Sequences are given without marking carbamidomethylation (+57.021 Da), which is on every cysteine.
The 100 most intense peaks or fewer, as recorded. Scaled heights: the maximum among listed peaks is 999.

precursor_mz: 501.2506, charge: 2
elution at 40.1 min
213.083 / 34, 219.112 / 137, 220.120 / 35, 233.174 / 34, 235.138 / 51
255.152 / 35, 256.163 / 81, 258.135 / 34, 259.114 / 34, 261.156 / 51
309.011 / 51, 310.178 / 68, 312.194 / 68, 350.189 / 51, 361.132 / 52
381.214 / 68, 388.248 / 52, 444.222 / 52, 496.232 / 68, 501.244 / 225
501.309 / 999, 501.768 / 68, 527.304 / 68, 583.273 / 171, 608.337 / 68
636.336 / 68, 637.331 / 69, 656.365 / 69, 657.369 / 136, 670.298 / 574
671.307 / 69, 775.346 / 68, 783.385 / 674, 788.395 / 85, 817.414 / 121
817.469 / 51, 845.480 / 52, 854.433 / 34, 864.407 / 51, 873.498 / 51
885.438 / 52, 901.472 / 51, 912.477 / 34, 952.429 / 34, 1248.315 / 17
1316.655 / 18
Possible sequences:
1. AFLSSDAYK - 0.99
Mods: none | Monoisotopic mass: 1000.4866 Da | Intensity explained: 38% | Cleavages seen: 6 of 8 | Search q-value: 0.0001 | Stretches of unproven order: A1-F2, Y8-K9
Interpreted peaks: 310.178 y2+ +YK, 381.214 y3+ +A, 496.232 y4+ +D, 583.273 y5+ +S, 670.298 y6+ +S, 783.385 y7+ +L, 219.112 b2+ +AF, 261.156 internal-FL, 361.132 internal-SSDA, 671.307 y6+ isotope

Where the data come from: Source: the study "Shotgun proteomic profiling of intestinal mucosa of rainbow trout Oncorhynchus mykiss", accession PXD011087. Origin (species): Oncorhynchus mykiss. The sample: material: posterior intestinal mucosa; treatment: mock exposure (sterile tryptic soya broth); time: 3 days post exposure; extract: FASP tryptic digest. The proteins underwent trypsin digestion. Instrument = TripleTOF 5600.